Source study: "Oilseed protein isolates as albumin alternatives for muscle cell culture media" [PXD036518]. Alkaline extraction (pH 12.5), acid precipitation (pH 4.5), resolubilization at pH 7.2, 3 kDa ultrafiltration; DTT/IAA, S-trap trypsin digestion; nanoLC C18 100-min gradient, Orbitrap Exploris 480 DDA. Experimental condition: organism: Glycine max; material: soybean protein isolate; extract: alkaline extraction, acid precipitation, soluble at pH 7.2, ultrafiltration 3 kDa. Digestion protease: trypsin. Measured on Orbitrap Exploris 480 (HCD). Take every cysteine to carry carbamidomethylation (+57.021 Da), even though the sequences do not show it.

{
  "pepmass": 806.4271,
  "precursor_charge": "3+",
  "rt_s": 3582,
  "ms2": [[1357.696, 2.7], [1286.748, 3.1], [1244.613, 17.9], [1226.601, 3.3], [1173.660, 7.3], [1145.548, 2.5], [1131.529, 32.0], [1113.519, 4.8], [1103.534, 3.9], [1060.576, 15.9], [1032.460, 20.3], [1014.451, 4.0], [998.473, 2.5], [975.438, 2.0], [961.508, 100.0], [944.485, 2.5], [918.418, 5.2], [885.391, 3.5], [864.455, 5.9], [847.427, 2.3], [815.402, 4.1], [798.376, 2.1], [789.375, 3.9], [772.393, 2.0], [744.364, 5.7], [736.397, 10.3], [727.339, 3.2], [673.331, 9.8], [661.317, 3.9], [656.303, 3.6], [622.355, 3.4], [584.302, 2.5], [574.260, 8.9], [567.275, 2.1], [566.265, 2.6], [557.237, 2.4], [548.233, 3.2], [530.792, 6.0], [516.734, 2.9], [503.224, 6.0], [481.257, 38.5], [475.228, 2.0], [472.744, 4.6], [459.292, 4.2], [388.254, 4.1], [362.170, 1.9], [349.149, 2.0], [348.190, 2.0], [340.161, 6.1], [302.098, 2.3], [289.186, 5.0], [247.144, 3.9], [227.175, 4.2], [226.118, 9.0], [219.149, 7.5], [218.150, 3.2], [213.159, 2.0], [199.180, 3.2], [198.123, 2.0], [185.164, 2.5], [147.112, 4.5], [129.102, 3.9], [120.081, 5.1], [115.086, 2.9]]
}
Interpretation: unidentified